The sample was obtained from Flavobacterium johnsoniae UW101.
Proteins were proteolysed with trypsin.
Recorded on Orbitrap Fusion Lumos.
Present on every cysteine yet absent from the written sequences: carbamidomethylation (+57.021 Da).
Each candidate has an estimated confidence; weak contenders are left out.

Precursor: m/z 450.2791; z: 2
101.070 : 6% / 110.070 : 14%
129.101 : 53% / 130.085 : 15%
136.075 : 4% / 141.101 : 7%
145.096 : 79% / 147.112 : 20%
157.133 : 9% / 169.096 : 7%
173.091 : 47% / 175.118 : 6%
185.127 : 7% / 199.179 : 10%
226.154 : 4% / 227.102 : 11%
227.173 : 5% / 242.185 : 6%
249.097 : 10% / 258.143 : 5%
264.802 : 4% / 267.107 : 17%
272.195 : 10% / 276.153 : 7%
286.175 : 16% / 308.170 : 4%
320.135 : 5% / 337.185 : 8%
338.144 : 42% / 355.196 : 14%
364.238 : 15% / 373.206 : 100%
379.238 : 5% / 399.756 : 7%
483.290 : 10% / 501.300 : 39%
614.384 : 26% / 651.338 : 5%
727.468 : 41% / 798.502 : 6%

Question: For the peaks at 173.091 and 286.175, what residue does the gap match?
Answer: The separation is 113.084, consistent with leucine or isoleucine (L/I) at residue mass 113.084.

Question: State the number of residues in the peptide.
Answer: A total of 8 residues.

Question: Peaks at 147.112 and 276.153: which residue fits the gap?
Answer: The gap equals 129.041 and corresponds to glutamate (E), which has a residue mass of 129.043.

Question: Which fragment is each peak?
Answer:
- y1, 147.112
- y2, 276.153
- y3, 373.206
- y4, 501.300
- y5, 614.384
- y6, 727.468
- y6++, 364.238
- y7, 798.502
- y7++, 399.756
- b2, 173.091
- b3, 286.175
- y1-H2O, 129.101
- y1-NH3, 130.085
- y2-H2O, 258.143
- y3-H2O, 355.196
- y4-H2O, 483.290
- a2, 145.096
- internal AL-CO, 157.133
- internal AL, 185.127
- internal LI-CO, 199.179
- internal KP, 226.154
- internal PE, 227.102
- internal LI, 227.173
- internal IK, 242.185

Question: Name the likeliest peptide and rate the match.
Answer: TALIKPEK - very strong

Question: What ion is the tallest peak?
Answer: It is y3 at m/z 373.206: the last 3 residues (PEK), charge 1+.

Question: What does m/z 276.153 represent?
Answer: It is y2 at m/z 276.153: the last 2 residues (EK), charge 1+.